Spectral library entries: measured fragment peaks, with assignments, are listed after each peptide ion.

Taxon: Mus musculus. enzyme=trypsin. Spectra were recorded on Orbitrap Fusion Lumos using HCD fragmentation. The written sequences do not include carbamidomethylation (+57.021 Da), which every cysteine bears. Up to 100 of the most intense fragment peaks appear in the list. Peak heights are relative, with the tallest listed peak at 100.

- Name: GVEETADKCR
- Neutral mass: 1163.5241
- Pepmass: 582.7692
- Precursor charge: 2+
| Mass | int [%] | ion |
| --- | --- | --- |
| 120.080 | 10 |  |
| 127.085 | 10 |  |
| 129.101 | 65 | a(2) |
| 129.384 | 2 |  |
| 130.085 | 13 |  |
| 136.075 | 100 |  |
| 147.112 | 28 |  |
| 157.097 | 16 | b(2) |
| 159.076 | 5 |  |
| 167.088 | 3 |  |
| 169.099 | 3 |  |
| 173.090 | 6 |  |
| 173.126 | 2 |  |
| 175.118 | 11 | y(1) |
| 178.337 | 7 |  |
| 185.090 | 4 |  |
| 186.124 | 5 |  |
| 187.144 | 6 |  |
| 195.085 | 4 |  |
| 201.086 | 9 |  |
| 201.124 | 3 |  |
| 203.061 | 3 |  |
| 226.118 | 4 |  |
| 230.151 | 4 |  |
| 244.170 | 6 |  |
| 248.159 | 3 |  |
| 249.159 | 80 |  |
| 249.219 | 4 |  |
| 254.149 | 27 |  |
| 259.095 | 5 |  |
| 272.161 | 12 |  |
| 277.154 | 9 |  |
| 286.137 | 5 | b(3) |
| 292.169 | 5 |  |
| 295.807 | 3 |  |
| 310.176 | 26 |  |
| 311.179 | 35 |  |
| 325.154 | 3 | y(5)²⁺ |
| 335.163 | 5 |  |
| 337.173 | 4 |  |
| 341.041 | 3 |  |
| 349.208 | 4 |  |
| 353.156 | 7 |  |
| 372.225 | 11 |  |
| 375.679 | 7 | y(6)²⁺ |
| 408.230 | 5 |  |
| 417.187 | 4 |  |
| 424.173 | 4 |  |
| 424.282 | 4 |  |
| 431.198 | 5 | y(7)-H2O²⁺ |
| 436.226 | 4 |  |
| 444.714 | 13 |  |
| 463.242 | 16 | y(3) |
| 464.230 | 6 |  |
| 482.291 | 4 |  |
| 495.717 | 13 | b(9)²⁺ |
| 501.254 | 10 |  |
| 504.729 | 9 | y(8)²⁺ |
| 509.253 | 5 |  |
| 511.300 | 6 |  |
| 518.271 | 5 |  |
| 535.271 | 10 |  |
| 539.226 | 14 |  |
| 560.307 | 5 |  |
| 564.328 | 9 |  |
| 565.292 | 8 |  |
| 573.770 | 6 | precursor-H2O²⁺ |
| 574.290 | 6 |  |
| 578.271 | 12 | y(4) |
| 622.266 | 4 |  |
| 637.341 | 4 |  |
| 640.277 | 5 |  |
| 646.336 | 4 |  |
| 649.302 | 15 | y(5) |
| 672.337 | 6 |  |
| 724.312 | 7 |  |
| 729.349 | 9 |  |
| 733.370 | 4 |  |
| 734.376 | 5 |  |
| 742.323 | 6 |  |
| 750.358 | 28 | y(6) |
| 752.369 | 9 |  |
| 795.486 | 5 |  |
| 831.392 | 8 |  |
| 844.406 | 5 |  |
| 865.469 | 5 |  |
| 869.398 | 9 |  |
| 870.410 | 18 |  |
| 879.396 | 20 | y(7) |
| 880.511 | 5 |  |
| 881.531 | 7 |  |
| 887.420 | 34 |  |
| 888.421 | 75 |  |
| 903.486 | 4 |  |
| 990.428 | 7 | b(9) |
| 991.456 | 5 |  |
| 1000.472 | 5 |  |
| 1001.505 | 8 |  |
| 1008.436 | 31 | y(8) |
//
Chance of being right: 99%

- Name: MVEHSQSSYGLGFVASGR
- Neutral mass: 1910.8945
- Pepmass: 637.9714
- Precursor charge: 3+
| Mass | int [%] | ion |
| --- | --- | --- |
| 120.081 | 28 | immonium F |
| 129.102 | 15 |  |
| 130.086 | 7 |  |
| 136.076 | 33 | immonium Y |
| 143.117 | 8 | internal-GL-CO |
| 147.112 | 13 |  |
| 157.134 | 4 |  |
| 158.094 | 4 | y(1)-NH3 |
| 169.098 | 4 |  |
| 171.113 | 6 | internal-GL |
| 173.128 | 56 |  |
| 175.119 | 10 | y(1) |
| 177.102 | 8 | internal-GF-CO |
| 186.124 | 16 |  |
| 201.124 | 20 |  |
| 203.122 | 7 | a(2) |
| 205.098 | 6 | internal-GF |
| 212.103 | 5 |  |
| 214.119 | 12 |  |
| 219.149 | 6 |  |
| 228.135 | 6 | internal-GLG |
| 232.140 | 4 | y(2) |
| 248.071 | 8 |  |
| 251.150 | 4 |  |
| 258.145 | 5 | internal-VAS |
| 260.197 | 4 |  |
| 261.157 | 7 |  |
| 267.109 | 4 | internal-EH |
| 270.147 | 4 |  |
| 282.182 | 4 |  |
| 302.148 | 6 | y(3)-NH3 |
| 304.167 | 4 | internal-GFV |
| 308.159 | 4 |  |
| 313.189 | 7 |  |
| 315.168 | 27 |  |
| 319.174 | 14 | y(3) |
| 340.197 | 4 |  |
| 341.183 | 5 |  |
| 358.210 | 42 |  |
| 361.156 | 5 |  |
| 373.185 | 5 | y(4)-NH3 |
| 375.206 | 4 | internal-GLGF |
| 379.200 | 15 |  |
| 386.240 | 5 |  |
| 390.211 | 50 | y(4) |
| 391.208 | 4 |  |
| 414.234 | 9 |  |
| 428.288 | 17 |  |
| 469.238 | 11 |  |
| 487.250 | 7 |  |
| 489.280 | 52 | y(5) |
| 490.276 | 4 |  |
| 492.279 | 4 |  |
| 497.220 | 7 | b(4) |
| 584.252 | 7 | b(5) |
| 588.306 | 4 |  |
| 601.285 | 4 |  |
| 611.296 | 4 |  |
| 621.329 | 4 |  |
| 634.323 | 13 |  |
| 636.348 | 27 | y(6) |
| 664.366 | 5 |  |
| 676.348 | 4 | y(7)-NH3 |
| 693.371 | 100 | y(7) |
| 694.351 | 12 |  |
| 712.316 | 9 | b(6) |
| 717.355 | 4 |  |
| 719.360 | 4 |  |
| 739.366 | 4 |  |
| 744.369 | 5 |  |
| 745.358 | 8 |  |
| 762.382 | 17 |  |
| 768.390 | 5 |  |
| 769.352 | 4 |  |
| 781.340 | 6 | b(7)-H2O |
| 790.411 | 4 |  |
| 799.349 | 8 | b(7) |
| 801.417 | 8 |  |
| 806.454 | 11 | y(8) |
| 850.357 | 9 |  |
| 861.448 | 40 |  |
| 863.473 | 28 | y(9) |
| 864.465 | 6 |  |
| 868.367 | 15 | b(8)-H2O |
| 886.397 | 15 |  |
| 914.498 | 6 |  |
| 960.511 | 11 |  |
| 999.490 | 4 |  |
| 1024.502 | 4 |  |
| 1026.532 | 7 | y(10) |
| 1027.580 | 6 |  |
| 1031.438 | 8 | b(9)-H2O |
| 1049.449 | 4 | b(9) |
| 1074.557 | 38 |  |
| 1088.458 | 7 | b(10)-H2O |
| 1106.456 | 42 | b(10) |
| 1128.544 | 4 |  |
| 1219.540 | 4 | b(11) |
| 1276.554 | 14 | b(12) |
| 1277.604 | 4 |  |
//
Chance of being right: 99%

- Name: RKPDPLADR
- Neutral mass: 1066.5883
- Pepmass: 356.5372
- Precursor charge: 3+
| Mass | int [%] | ion |
| --- | --- | --- |
| 120.081 | 5 |  |
| 129.102 | 41 |  |
| 130.086 | 16 |  |
| 136.076 | 38 |  |
| 140.082 | 5 |  |
| 141.103 | 6 |  |
| 147.113 | 23 |  |
| 157.108 | 24 | y(1)-H2O |
| 158.057 | 4 |  |
| 158.093 | 23 | y(1)-NH3 |
| 169.099 | 5 |  |
| 174.135 | 8 |  |
| 175.119 | 100 | y(1) |
| 177.617 | 7 |  |
| 180.115 | 5 |  |
| 181.098 | 14 | y(3)²⁺ |
| 183.117 | 5 | b(3)-NH3²⁺ |
| 183.150 | 44 |  |
| 187.072 | 5 |  |
| 198.125 | 5 |  |
| 200.150 | 4 |  |
| 200.619 | 5 |  |
| 204.134 | 4 |  |
| 208.108 | 18 |  |
| 209.100 | 10 |  |
| 210.097 | 5 |  |
| 211.145 | 19 |  |
| 212.102 | 5 |  |
| 213.088 | 9 |  |
| 213.153 | 18 |  |
| 226.119 | 13 |  |
| 226.154 | 6 |  |
| 226.645 | 6 |  |
| 228.141 | 5 |  |
| 240.140 | 11 | b(4)-H2O²⁺ |
| 249.148 | 16 | b(4)²⁺ |
| 254.153 | 7 |  |
| 257.161 | 4 |  |
| 258.149 | 11 |  |
| 260.198 | 6 |  |
| 268.177 | 20 | b(2)-NH3 |
| 273.120 | 20 | y(2)-NH3 |
| 276.176 | 4 |  |
| 282.173 | 5 |  |
| 283.178 | 24 |  |
| 285.204 | 25 | b(2) |
| 286.156 | 5 |  |
| 290.147 | 8 | y(2) |
| 295.180 | 4 |  |
| 297.672 | 11 | b(5)²⁺ |
| 300.159 | 4 | internal-LAD |
| 304.177 | 6 |  |
| 311.184 | 22 |  |
| 312.178 | 9 |  |
| 315.171 | 5 |  |
| 321.193 | 12 |  |
| 322.196 | 15 |  |
| 323.195 | 10 |  |
| 326.161 | 6 |  |
| 329.194 | 46 |  |
| 337.193 | 12 |  |
| 338.192 | 11 |  |
| 339.194 | 13 |  |
| 344.159 | 14 | y(3)-NH3 |
| 347.713 | 11 |  |
| 354.233 | 20 |  |
| 361.185 | 75 | y(3) |
| 365.204 | 5 |  |
| 369.217 | 5 |  |
| 372.220 | 21 |  |
| 373.228 | 22 |  |
| 375.243 | 5 |  |
| 382.223 | 22 |  |
| 400.237 | 8 |  |
| 403.238 | 6 |  |
| 425.299 | 13 |  |
| 436.273 | 5 |  |
| 437.273 | 6 |  |
| 451.279 | 23 |  |
| 457.245 | 4 | y(4)-NH3 |
| 474.269 | 49 | y(4) |
| 479.273 | 16 | b(4)-H2O |
| 480.269 | 13 |  |
| 485.285 | 11 |  |
| 487.315 | 4 |  |
| 488.286 | 5 |  |
| 497.284 | 41 | b(4) |
| 501.308 | 4 |  |
| 519.309 | 4 |  |
| 520.305 | 10 |  |
| 538.325 | 4 |  |
| 548.307 | 8 |  |
| 549.293 | 6 |  |
| 554.297 | 7 | y(5)-NH3 |
| 565.340 | 5 |  |
| 566.325 | 6 |  |
| 571.322 | 55 | y(5) |
| 601.358 | 5 |  |
| 610.364 | 4 |  |
| 615.356 | 10 |  |
//
Chance of being right: 99%

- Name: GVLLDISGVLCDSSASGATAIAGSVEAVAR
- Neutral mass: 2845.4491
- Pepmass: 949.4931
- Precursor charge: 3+
| Mass | int [%] | ion |
| --- | --- | --- |
| 120.081 | 16 |  |
| 127.087 | 3 |  |
| 129.102 | 8 | a(2) |
| 129.273 | 3 |  |
| 133.042 | 5 | immonium C(cam) |
| 136.076 | 16 |  |
| 143.119 | 3 |  |
| 147.113 | 4 |  |
| 157.098 | 6 | b(2) |
| 157.134 | 4 | internal-AI-CO |
| 173.128 | 9 | internal-IS-CO |
| 175.119 | 14 | y(1) |
| 185.128 | 6 | internal-AI |
| 199.179 | 4 | internal-LL-CO |
| 201.123 | 14 | internal-IS |
| 212.104 | 3 |  |
| 213.160 | 6 | internal-VL |
| 216.101 | 6 |  |
| 225.159 | 4 |  |
| 227.176 | 6 | internal-LL |
| 229.122 | 4 |  |
| 246.155 | 9 | y(2) |
| 259.099 | 4 |  |
| 270.181 | 25 | b(3) |
| 279.128 | 5 |  |
| 299.135 | 6 |  |
| 342.201 | 14 | internal-LLD |
| 357.211 | 4 | internal-ISGV |
| 359.193 | 4 |  |
| 370.177 | 6 |  |
| 383.260 | 9 | b(4) |
| 385.183 | 10 |  |
| 389.158 | 5 |  |
| 416.262 | 12 | y(4) |
| 444.221 | 5 |  |
| 472.243 | 5 |  |
| 480.286 | 6 | b(5)-H2O |
| 484.243 | 11 |  |
| 485.255 | 6 |  |
| 498.289 | 19 | b(5) |
| 499.260 | 5 |  |
| 530.278 | 5 |  |
| 545.306 | 15 | y(5) |
| 566.345 | 5 |  |
| 585.319 | 11 |  |
| 597.319 | 7 |  |
| 602.266 | 4 |  |
| 611.373 | 19 | b(6) |
| 644.372 | 11 | y(6) |
| 653.369 | 5 |  |
| 663.338 | 7 |  |
| 698.404 | 12 | b(7) |
| 726.366 | 6 |  |
| 731.404 | 18 | y(7) |
| 732.398 | 9 |  |
| 741.397 | 11 |  |
| 755.396 | 6 |  |
| 768.424 | 7 |  |
| 771.379 | 6 |  |
| 788.427 | 100 | y(8) |
| 796.353 | 9 |  |
| 797.407 | 7 |  |
| 836.478 | 7 | b(9)-H2O |
| 854.492 | 22 | b(9) |
| 859.460 | 90 | y(9) |
| 930.494 | 7 |  |
| 932.428 | 9 |  |
| 966.469 | 8 |  |
| 967.528 | 11 |  |
| 972.544 | 49 | y(10) |
| 982.471 | 11 |  |
| 989.527 | 10 |  |
| 1016.524 | 7 |  |
| 1043.577 | 27 | y(11) |
| 1102.570 | 9 |  |
| 1128.550 | 8 |  |
| 1144.625 | 23 | y(12) |
| 1154.571 | 10 |  |
| 1244.639 | 8 |  |
| 1263.643 | 9 |  |
| 1272.655 | 10 |  |
| 1300.627 | 9 |  |
| 1301.630 | 12 |  |
| 1359.693 | 11 |  |
| 1414.719 | 14 |  |
| 1487.755 | 9 | b(15) |
//
Chance of being right: 99%

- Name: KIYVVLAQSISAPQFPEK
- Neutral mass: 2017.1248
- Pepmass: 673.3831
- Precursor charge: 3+
| Mass | int [%] | ion |
| --- | --- | --- |
| 120.082 | 34 | immonium F |
| 127.088 | 22 |  |
| 129.104 | 46 | y(1)-H2O |
| 130.087 | 6 | y(1)-NH3 |
| 136.078 | 33 | immonium Y |
| 141.104 | 6 |  |
| 143.120 | 40 |  |
| 147.114 | 21 | y(1) |
| 155.119 | 7 |  |
| 171.082 | 7 |  |
| 171.115 | 25 |  |
| 173.131 | 19 |  |
| 175.121 | 21 |  |
| 178.341 | 10 |  |
| 183.151 | 14 |  |
| 187.146 | 10 |  |
| 198.091 | 13 |  |
| 199.110 | 6 |  |
| 200.107 | 14 |  |
| 201.123 | 12 |  |
| 207.117 | 7 |  |
| 213.161 | 10 |  |
| 215.140 | 9 |  |
| 226.122 | 33 |  |
| 227.107 | 12 |  |
| 230.118 | 6 |  |
| 235.108 | 11 |  |
| 258.136 | 17 |  |
| 263.148 | 8 |  |
| 268.171 | 7 |  |
| 269.127 | 13 |  |
| 270.143 | 7 |  |
| 276.155 | 8 | y(2) |
| 286.122 | 10 |  |
| 299.174 | 9 |  |
| 306.150 | 7 |  |
| 362.207 | 11 |  |
| 373.209 | 100 | y(3) |
| 376.225 | 6 | internal-IYV |
| 382.210 | 7 |  |
| 384.195 | 6 | internal-SAPQ |
| 400.230 | 14 |  |
| 413.214 | 7 |  |
| 447.282 | 6 |  |
| 449.244 | 7 |  |
| 469.241 | 8 |  |
| 475.287 | 9 |  |
| 502.281 | 10 | y(4)-H2O |
| 504.325 | 15 | b(4) |
| 520.284 | 30 | y(4) |
| 531.270 | 8 |  |
| 546.304 | 21 |  |
| 600.309 | 7 |  |
| 603.394 | 32 | b(5) |
| 631.346 | 7 |  |
| 640.345 | 6 |  |
| 647.344 | 42 |  |
| 662.343 | 11 |  |
| 665.358 | 9 |  |
| 688.470 | 9 |  |
| 689.458 | 7 |  |
| 701.372 | 8 |  |
| 716.482 | 44 | b(6) |
| 729.416 | 11 |  |
| 730.399 | 7 |  |
| 745.402 | 91 | y(6) |
| 784.422 | 14 |  |
| 785.410 | 13 |  |
| 787.521 | 31 | b(7) |
| 788.506 | 16 |  |
| 800.448 | 11 |  |
| 801.432 | 11 |  |
| 810.430 | 8 |  |
| 812.425 | 14 |  |
| 816.442 | 27 | y(7) |
| 860.452 | 14 |  |
| 867.475 | 11 |  |
| 872.497 | 23 |  |
| 883.470 | 8 |  |
| 903.474 | 85 | y(8) |
| 913.510 | 11 |  |
| 914.512 | 11 |  |
| 915.568 | 16 | b(8) |
| 947.471 | 12 |  |
| 948.469 | 13 |  |
| 961.511 | 15 |  |
| 984.604 | 22 | b(9)-H2O |
| 985.595 | 21 | b(9)-NH3 |
| 1002.592 | 19 | b(9) |
| 1003.609 | 11 |  |
| 1016.560 | 13 | y(9) |
| 1048.531 | 11 |  |
| 1060.545 | 14 |  |
| 1061.601 | 19 |  |
| 1071.575 | 12 |  |
| 1103.597 | 18 | y(10) |
| 1104.584 | 14 |  |
| 1105.564 | 22 |  |
| 1176.613 | 21 |  |
| 1308.826 | 10 |  |
//
Chance of being right: 99%